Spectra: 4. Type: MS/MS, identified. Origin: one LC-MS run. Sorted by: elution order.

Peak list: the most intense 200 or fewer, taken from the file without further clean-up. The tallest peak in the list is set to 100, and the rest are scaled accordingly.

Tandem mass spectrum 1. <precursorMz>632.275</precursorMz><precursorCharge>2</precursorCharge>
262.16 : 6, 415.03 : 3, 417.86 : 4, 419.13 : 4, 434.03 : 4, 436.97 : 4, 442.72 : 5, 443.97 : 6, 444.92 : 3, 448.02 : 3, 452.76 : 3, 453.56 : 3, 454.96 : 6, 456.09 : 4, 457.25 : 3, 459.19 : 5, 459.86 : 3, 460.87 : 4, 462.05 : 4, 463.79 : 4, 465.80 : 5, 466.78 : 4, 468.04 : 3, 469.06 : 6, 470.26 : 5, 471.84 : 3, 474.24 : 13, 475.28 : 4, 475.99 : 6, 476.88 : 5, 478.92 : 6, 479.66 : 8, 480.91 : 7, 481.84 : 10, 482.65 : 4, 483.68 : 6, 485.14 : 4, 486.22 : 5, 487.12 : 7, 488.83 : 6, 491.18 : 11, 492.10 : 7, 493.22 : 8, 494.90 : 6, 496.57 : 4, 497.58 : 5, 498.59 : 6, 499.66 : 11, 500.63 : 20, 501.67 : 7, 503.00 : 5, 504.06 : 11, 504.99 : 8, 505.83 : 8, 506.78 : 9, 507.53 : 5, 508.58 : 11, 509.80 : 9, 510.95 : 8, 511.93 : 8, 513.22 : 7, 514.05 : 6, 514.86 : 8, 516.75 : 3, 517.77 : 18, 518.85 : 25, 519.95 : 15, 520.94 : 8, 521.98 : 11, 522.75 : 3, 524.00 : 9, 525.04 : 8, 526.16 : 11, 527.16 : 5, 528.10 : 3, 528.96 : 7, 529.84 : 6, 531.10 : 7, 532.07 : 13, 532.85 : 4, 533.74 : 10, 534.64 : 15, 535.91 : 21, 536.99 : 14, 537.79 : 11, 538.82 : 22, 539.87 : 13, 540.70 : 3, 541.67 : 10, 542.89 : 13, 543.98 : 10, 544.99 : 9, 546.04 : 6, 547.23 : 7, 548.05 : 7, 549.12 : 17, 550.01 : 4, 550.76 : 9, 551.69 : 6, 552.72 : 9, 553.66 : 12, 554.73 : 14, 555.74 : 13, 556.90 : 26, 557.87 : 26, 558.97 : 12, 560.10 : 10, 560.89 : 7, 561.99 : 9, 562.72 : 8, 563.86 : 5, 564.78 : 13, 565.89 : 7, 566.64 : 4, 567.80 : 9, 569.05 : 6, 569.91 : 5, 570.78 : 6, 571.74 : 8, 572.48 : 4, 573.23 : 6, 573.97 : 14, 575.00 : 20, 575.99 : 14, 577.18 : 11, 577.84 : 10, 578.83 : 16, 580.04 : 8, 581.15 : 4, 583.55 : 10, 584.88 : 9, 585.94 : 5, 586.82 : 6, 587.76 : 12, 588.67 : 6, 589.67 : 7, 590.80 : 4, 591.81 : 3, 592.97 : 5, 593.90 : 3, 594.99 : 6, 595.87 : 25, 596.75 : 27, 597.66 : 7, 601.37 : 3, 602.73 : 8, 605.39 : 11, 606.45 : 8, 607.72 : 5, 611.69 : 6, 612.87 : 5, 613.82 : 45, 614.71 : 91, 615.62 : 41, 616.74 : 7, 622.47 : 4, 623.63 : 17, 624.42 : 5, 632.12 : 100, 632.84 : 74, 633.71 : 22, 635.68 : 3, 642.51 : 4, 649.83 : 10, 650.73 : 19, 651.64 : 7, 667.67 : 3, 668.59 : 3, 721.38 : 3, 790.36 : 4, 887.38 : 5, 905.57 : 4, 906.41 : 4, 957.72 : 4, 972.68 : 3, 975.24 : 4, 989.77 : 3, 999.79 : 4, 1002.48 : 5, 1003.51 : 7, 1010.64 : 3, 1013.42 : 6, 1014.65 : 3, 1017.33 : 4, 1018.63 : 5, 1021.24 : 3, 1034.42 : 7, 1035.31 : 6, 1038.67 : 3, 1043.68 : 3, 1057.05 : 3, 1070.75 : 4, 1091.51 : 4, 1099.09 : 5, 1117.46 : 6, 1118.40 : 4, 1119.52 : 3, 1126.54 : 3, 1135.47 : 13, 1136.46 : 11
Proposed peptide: KTEDNANNDDK 90%
Backbone bonds with an ion: 6 of 10
Measured neutral mass: 1262.535 Da
Annotated peaks:
mz,ion
262.16,y2
474.24,b4
475.28,b4 13C
491.18,y4
605.39,y5
790.36,y7
1002.48,b9
1034.42,y9
1135.47,y10
1136.46,y10 13C

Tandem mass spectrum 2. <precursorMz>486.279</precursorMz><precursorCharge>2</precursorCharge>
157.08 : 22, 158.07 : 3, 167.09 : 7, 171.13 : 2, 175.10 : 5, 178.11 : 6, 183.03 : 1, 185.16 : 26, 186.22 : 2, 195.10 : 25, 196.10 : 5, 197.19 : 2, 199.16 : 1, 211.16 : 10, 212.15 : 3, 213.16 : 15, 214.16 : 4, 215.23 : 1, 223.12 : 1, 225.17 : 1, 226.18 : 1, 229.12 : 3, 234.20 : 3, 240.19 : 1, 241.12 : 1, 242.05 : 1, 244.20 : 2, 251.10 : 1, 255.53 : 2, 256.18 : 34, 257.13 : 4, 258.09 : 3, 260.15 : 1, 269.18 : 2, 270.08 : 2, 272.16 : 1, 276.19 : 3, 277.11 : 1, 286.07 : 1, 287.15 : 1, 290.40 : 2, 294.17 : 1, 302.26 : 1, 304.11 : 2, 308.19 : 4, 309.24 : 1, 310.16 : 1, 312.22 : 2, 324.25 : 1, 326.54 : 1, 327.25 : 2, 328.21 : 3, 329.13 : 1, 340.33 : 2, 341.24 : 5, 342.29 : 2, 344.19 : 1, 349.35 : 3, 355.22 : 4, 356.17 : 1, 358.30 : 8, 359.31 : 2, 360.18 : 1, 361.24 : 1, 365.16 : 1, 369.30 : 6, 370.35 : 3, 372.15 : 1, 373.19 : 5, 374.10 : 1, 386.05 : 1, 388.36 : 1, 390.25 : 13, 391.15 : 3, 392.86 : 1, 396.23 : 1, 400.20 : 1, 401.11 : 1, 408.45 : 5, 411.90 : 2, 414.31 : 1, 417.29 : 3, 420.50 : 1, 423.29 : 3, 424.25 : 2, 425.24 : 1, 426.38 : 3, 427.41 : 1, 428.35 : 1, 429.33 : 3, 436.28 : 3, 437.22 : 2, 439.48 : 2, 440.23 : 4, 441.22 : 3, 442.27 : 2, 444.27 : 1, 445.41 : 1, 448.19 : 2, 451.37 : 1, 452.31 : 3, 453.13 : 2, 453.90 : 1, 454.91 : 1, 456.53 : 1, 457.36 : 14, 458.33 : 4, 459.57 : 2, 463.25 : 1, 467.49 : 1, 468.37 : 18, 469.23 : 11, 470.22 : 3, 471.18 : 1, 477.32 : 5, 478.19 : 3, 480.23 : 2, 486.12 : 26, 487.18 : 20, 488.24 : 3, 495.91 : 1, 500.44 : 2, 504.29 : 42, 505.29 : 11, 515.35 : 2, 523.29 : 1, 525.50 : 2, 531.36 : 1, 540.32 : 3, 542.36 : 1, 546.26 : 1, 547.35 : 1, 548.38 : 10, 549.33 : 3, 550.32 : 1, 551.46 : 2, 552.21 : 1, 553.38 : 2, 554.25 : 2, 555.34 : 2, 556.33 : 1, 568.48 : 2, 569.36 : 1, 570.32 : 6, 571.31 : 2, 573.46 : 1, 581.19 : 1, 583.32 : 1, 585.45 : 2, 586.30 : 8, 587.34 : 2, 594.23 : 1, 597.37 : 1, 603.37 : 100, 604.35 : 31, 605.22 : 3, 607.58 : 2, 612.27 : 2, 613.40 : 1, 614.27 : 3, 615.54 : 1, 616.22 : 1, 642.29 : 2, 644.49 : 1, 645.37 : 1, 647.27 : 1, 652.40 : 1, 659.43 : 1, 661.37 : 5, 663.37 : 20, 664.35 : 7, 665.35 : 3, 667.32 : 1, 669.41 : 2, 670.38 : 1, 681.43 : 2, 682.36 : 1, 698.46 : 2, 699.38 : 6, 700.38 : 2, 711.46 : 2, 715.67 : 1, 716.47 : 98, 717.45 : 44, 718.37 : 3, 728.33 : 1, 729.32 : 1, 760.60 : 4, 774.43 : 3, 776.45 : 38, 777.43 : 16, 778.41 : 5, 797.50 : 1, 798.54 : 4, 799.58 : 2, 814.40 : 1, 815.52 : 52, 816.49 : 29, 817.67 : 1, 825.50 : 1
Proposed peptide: GVVLVNNEK 99%
Backbone bonds with an ion: 6 of 8
Measured neutral mass: 970.543 Da
Annotated peaks:
mz,ion
157.08,b2
256.18,b3
276.19,y2
369.30,b4
373.19,y3-NH3
374.10,y3-NH3 13C
390.25,y3
391.15,y3 13C
468.37,b5
504.29,y4
505.29,y4 13C
586.30,y5-NH3
587.34,y5-NH3 13C
603.37,y5
604.35,y5 13C
698.46,y6-H2O
699.38,y6-NH3
700.38,y6-NH3 13C
716.47,y6
717.45,y6 13C
815.52,y7
816.49,y7 13C

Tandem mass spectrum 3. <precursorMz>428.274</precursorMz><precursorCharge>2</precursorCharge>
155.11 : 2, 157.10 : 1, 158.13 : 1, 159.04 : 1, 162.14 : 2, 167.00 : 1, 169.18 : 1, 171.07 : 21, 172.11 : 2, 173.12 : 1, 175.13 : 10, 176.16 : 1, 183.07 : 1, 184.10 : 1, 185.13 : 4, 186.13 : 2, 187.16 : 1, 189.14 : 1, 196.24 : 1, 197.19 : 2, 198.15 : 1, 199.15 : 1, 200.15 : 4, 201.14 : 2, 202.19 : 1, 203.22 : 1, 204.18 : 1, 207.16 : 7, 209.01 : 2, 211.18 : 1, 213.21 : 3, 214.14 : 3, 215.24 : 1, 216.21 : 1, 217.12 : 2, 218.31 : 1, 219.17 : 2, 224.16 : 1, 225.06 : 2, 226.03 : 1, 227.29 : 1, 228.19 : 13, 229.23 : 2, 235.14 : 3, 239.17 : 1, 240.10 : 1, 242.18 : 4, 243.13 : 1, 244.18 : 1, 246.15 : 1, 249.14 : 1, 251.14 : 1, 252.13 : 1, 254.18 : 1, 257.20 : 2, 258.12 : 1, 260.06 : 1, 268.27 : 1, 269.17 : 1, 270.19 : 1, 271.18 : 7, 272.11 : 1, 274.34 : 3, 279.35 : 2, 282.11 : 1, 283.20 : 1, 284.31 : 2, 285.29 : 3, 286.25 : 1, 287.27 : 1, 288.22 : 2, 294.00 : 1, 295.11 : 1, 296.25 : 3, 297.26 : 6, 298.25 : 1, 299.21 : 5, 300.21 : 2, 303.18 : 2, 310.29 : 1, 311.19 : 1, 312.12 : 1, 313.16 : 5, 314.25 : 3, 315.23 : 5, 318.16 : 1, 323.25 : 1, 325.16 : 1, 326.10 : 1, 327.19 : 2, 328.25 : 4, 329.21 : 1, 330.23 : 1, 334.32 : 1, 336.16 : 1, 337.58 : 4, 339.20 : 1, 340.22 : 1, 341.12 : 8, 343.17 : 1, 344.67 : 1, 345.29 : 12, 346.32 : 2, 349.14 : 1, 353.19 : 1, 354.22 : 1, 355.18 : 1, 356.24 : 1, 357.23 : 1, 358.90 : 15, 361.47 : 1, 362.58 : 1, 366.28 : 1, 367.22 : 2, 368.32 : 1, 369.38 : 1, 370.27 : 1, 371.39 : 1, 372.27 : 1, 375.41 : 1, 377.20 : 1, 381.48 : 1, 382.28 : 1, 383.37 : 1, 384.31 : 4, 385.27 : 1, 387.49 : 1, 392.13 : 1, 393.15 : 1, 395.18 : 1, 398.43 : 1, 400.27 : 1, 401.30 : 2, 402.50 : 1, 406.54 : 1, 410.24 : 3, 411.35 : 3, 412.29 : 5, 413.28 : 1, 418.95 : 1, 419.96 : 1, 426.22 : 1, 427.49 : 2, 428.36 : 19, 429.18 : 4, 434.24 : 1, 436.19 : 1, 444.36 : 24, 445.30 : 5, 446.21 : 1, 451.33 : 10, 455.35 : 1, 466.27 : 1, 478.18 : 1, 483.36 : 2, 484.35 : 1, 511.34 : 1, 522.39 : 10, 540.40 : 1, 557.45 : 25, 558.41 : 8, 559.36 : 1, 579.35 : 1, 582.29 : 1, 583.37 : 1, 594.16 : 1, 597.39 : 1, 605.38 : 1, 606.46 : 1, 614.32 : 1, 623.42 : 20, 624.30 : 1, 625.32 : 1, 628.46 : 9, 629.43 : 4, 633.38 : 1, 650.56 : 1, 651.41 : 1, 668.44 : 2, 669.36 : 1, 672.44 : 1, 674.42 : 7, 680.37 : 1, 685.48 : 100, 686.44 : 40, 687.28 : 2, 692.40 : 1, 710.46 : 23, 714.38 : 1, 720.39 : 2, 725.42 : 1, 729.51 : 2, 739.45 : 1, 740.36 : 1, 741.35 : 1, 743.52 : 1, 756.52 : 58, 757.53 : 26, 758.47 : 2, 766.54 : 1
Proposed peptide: VAGALVAVR 99%
Backbone bonds with an ion: 8 of 8
Measured neutral mass: 854.533 Da
Annotated peaks:
mz,ion
171.07,b2
175.13,y1
200.15,a3
228.19,b3
257.20,y2-NH3
274.34,y2
299.21,b4
328.25,y3-NH3
345.29,y3
384.31,a5
412.29,b5
413.28,b5 13C
444.36,y4
445.30,y4 13C
483.36,a6
557.45,y5
558.41,y5 13C
628.46,y6
629.43,y6 13C
685.48,y7
686.44,y7 13C
756.52,y8
757.53,y8 13C

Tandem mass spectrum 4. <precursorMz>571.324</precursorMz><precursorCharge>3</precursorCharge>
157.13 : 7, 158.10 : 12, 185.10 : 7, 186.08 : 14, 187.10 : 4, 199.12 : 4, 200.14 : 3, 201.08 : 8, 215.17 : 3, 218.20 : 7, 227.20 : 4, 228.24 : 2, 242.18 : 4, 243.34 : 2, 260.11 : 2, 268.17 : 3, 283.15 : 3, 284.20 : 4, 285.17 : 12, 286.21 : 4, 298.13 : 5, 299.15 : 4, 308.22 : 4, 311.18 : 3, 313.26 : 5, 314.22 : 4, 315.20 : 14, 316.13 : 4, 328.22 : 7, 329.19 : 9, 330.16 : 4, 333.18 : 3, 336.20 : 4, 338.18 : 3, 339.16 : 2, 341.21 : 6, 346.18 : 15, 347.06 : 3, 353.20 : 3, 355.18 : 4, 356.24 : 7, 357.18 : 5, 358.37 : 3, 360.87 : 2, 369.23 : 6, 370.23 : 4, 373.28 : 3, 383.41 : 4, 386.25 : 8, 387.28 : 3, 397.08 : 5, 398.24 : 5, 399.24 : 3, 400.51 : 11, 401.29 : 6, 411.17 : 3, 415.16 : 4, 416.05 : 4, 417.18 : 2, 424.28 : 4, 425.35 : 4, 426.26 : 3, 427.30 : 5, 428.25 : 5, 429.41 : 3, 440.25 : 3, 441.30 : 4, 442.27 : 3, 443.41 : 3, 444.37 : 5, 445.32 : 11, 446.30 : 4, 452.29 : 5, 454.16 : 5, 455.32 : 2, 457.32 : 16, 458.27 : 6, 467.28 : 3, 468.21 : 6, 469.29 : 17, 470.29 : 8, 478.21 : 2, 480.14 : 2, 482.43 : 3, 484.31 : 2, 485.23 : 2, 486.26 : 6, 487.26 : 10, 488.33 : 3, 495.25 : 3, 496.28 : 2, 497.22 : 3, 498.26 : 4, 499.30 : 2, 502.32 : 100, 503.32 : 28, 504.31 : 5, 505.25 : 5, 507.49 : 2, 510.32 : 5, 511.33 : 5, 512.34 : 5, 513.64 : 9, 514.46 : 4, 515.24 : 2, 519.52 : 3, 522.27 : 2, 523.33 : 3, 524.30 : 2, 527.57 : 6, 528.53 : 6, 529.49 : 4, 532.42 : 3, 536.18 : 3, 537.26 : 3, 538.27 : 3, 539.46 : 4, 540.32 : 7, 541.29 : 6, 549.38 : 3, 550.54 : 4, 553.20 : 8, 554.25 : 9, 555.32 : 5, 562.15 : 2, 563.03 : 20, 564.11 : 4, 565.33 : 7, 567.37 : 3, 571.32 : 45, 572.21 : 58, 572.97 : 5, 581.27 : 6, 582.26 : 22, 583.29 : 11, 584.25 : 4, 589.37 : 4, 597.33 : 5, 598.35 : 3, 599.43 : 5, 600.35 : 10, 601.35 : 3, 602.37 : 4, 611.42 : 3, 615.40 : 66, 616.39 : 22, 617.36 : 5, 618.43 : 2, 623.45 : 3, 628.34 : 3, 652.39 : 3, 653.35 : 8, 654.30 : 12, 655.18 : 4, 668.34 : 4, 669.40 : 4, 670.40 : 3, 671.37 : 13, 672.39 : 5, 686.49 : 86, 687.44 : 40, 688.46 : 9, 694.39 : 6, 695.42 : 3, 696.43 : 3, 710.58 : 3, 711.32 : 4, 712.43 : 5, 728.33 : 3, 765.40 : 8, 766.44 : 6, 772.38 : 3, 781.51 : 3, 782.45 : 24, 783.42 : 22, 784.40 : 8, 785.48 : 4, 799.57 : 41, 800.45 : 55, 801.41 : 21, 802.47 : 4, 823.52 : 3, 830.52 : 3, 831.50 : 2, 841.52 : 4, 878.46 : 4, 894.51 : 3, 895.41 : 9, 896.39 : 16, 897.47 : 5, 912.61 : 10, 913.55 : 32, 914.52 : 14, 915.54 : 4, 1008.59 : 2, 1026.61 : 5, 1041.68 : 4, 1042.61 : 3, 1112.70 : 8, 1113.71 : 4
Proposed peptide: NAEATIAELLALGVQAK 99%
Backbone bonds with an ion: 14 of 16
Measured neutral mass: 1710.950 Da
Annotated peaks:
mz,ion
158.10,a2
186.08,b2
218.20,y2
315.20,b3
329.19,y3-NH3
346.18,y3
386.25,b4
400.51,y8²⁺
445.32,y4
446.30,y4 13C
469.29,b5-H2O
487.26,b5
488.33,b5 13C
502.32,y5
503.32,y5 13C
582.26,b6-H2O
600.35,b6
601.35,b6 13C
615.40,y6
616.39,y6 13C
654.30,b7-NH3
655.18,b7-NH3 13C
671.37,b7
672.39,b7 13C
686.49,y7
687.44,y7 13C
799.57,y8 or y16²⁺
800.45,b8
801.41,b8 13C
912.61,y9
913.55,b9
914.52,b9 13C
1026.61,b10
1041.68,y10
1042.61,y10 13C
1112.70,y11
1113.71,y11 13C

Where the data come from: Experimental condition: organism: enrichment culture (Acetobacterium wieringae and Comamonas sp.); material: cells; medium: H2/bicarbonate minimal medium; treatment: isoprene; time: 10 days. Enzyme: trypsin. How were the spectra acquired? On Orbitrap Fusion Lumos, using HCD. Fragment masses are of low resolution, good to about 0.5 m/z.